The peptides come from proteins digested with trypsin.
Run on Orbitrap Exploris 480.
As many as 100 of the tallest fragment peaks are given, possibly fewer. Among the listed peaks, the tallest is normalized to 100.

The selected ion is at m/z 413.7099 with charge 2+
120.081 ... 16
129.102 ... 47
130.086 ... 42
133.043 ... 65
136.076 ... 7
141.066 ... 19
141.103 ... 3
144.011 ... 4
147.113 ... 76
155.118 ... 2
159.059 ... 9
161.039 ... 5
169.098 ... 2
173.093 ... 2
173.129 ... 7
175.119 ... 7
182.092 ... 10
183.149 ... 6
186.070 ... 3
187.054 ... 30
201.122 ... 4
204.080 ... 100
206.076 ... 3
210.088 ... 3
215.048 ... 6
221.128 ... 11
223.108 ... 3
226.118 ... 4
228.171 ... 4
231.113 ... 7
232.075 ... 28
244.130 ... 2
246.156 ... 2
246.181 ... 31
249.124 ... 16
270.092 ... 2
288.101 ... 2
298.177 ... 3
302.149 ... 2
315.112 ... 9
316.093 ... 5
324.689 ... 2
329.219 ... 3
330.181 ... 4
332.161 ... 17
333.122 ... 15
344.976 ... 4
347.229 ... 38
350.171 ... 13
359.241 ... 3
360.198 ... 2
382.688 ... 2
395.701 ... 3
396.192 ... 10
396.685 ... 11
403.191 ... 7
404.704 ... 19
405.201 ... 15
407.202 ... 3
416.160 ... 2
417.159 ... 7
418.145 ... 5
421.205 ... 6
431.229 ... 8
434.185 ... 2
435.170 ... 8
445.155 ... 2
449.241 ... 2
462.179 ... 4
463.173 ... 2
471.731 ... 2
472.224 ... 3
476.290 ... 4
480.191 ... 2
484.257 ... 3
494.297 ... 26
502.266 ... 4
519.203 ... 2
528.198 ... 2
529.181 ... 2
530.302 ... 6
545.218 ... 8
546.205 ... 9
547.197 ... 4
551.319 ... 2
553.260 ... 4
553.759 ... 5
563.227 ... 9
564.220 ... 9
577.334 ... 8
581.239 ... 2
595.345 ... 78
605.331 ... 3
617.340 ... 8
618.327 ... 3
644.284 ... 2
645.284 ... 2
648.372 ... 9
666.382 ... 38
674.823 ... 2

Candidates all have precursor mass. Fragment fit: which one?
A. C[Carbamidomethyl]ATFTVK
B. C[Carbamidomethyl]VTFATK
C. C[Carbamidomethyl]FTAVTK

Answer: A

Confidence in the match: near certain
Fragment ions:
y1 +K 147.113
y2 +V 246.181
y3 +T 347.229
y4 +F 494.297
y5 +T 595.345
y5(2+) 298.177
y6 +A 666.382
b2 +C[Carbamidomethyl]A 232.075
b3 +T 333.122
b4 +F 480.191
b5 +T 581.239
y1-18 129.102
y1-17 130.086
y2-18 228.171
y3-18 329.219
y4-18 476.290
y5-18 577.334
y6-18 648.372
y6-18(2+) 324.689
b3-18 315.112
b4-18 462.179
b5-18 563.227
a1 133.043
a2 204.080
prec-18(2+) 404.704
prec-17(2+) 405.201
AT internal 173.093
TV-28 internal 173.129
TV internal 201.122
TF-28 internal 221.128
TF-18 internal 231.113
TF internal 249.124
TFT-18 internal 332.161
TFT internal 350.171
ATFT internal 421.205
TFTV internal 449.241
F immonium 120.081